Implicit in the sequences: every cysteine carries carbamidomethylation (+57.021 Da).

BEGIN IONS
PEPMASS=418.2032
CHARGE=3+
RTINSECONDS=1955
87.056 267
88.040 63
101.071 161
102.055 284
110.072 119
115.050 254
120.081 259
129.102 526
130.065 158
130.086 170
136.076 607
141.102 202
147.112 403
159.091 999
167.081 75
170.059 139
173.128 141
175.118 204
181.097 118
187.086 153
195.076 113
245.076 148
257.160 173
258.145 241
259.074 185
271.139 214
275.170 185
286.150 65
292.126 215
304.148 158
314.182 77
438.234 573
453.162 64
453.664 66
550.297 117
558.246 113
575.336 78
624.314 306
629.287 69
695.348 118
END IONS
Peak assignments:
y1 +K: 147.112
y2 +Q: 275.170
y3 +Y: 438.234
y4 +W: 624.314
y5 +A: 695.348
b2 +AK(+114.04): 314.182
b4 +DE: 558.246
b5 +A: 629.287
y1-H2O: 129.102
y1-NH3: 130.086
y2-H2O: 257.160
y2-NH3: 258.145
y4-NH3²⁺: 304.148
internal-DE: 245.076
internal-YQ: 292.126
Imm-D: 88.040
Imm-Q: 101.071
Imm-E: 102.055
Imm-Y: 136.076
Imm-W: 159.091
Top candidate: AK(+114.04)DEAWYQK (prob. 0.99)
Modified residues: a diglycine remnant of ubiquitin on K2
Chemical formula: C56H81N15O18
Bonds covered: 6 of 8
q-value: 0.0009
Taxon: Mus musculus
Order not fixed by the main ion series: A1-K2, D3-E4

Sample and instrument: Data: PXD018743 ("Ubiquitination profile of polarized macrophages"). The sample was prepared from Mus musculus. Sample conditions: material: macrophages; treatment: vehicle (PBS); extract: K-ε-GG ubiquitin remnant peptide enrichment. Peptides were generated by digestion with trypsin. Acquisition: HCD on Q Exactive.